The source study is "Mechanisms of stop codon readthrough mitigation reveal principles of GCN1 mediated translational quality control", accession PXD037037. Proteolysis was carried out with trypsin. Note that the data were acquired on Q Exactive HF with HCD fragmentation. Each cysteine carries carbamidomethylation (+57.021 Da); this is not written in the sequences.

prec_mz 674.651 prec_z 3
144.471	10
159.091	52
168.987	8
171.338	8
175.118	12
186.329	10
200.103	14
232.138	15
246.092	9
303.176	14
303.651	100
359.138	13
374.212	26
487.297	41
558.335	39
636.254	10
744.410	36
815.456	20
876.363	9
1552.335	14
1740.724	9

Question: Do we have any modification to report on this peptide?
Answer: No, none to report.

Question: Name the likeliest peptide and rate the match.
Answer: AQEAAEFEEMAAWALAAGR - secure, 99%

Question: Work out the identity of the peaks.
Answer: 175.118 is y1 | 232.138 is y2 | 303.176 is y3 | 374.212 is y4 | 487.297 is y5 | 558.335 is y6 | 744.410 is y7 | 815.456 is y8 | 200.103 is b2 | 876.363 is b8 | 159.091 is imm W

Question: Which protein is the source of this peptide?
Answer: Paraneoplastic antigen-like protein 8A (PNMA8A, Q86V59, Homo sapiens), residues 176 to 194.

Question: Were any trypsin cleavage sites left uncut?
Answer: None.